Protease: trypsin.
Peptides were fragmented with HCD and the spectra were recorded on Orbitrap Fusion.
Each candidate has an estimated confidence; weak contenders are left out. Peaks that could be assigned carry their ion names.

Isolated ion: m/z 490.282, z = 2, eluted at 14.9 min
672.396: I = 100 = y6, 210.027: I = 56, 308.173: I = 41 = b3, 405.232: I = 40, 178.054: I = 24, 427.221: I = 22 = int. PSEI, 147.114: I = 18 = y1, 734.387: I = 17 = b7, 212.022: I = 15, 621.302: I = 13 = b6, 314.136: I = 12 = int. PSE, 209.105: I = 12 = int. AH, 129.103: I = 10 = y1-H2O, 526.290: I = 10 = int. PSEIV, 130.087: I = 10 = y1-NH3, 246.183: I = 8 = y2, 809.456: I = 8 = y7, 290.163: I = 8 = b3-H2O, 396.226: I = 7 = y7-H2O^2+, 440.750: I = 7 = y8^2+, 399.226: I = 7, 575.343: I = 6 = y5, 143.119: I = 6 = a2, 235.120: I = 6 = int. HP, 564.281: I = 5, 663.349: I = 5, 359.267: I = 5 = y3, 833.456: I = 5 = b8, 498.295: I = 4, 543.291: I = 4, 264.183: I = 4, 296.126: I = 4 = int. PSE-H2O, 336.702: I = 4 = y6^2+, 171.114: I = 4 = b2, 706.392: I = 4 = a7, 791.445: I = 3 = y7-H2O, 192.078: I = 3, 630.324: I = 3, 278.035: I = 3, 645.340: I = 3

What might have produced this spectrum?
#1 VAHPSEIVK, probability 99%

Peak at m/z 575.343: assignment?
For m/z 575.343, the assignment is y5: the last 5 residues (SEIVK), charge 1+.

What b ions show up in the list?
b2, b3, b6, b7 and b8.